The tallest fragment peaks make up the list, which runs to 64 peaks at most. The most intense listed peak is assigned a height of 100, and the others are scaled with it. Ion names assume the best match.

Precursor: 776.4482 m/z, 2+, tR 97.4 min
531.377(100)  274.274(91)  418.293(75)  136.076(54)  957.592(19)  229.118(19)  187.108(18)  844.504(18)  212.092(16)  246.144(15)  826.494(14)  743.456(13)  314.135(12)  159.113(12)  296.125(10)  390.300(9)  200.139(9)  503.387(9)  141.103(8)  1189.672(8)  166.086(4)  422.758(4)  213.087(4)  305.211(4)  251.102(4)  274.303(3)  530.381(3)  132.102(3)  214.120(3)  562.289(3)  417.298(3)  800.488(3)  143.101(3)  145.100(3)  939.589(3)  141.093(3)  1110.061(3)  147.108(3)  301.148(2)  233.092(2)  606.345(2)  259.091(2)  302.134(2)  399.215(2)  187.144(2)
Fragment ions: 132.102 y1 +L; 246.144 y2 +N; 418.293 b1 +(itraq8)-L; 531.377 b2 +I; 743.456 b4 +PD; 844.504 b5 +T; 957.592 b6 +L; 229.118 y2-NH3; 826.494 b5-H2O; 939.589 b6-H2O; 1189.672 b8-H2O; 390.300 a1; 503.387 a2; 159.113 int(SV-CO); 187.108 int(SV); 213.087 int(PD); 214.120 int(VN); 233.092 int(YS-H2O); 251.102 int(YS); 296.125 int(PDT-H2O); 301.148 int(SVN); 314.135 int(PDT); 136.076 imm(Y); 305.211 tag ion
Best hit: (itraq8)-LIPDTLYSVNL [99%]
Chemical formula: C65[13C]7H118N15[15N]O21
Explained intensity: 71%
Cleavages seen: 7 of 10
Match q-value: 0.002
Protein: Collagen alpha-1(XII) chain (COL12A1, Q99715)
Residues: 1994-2004
Protein's organism: Homo sapiens
Measured neutral mass: 1550.882 Da
Residues whose order the peaks leave open: P3-D4, Y7-V9

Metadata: Sample origin: Homo sapiens. Conditions of this sample: material: uterosacral ligament connective tissue. Proteolysis was carried out with trypsin. The experiment used Q Exactive as its mass spectrometer.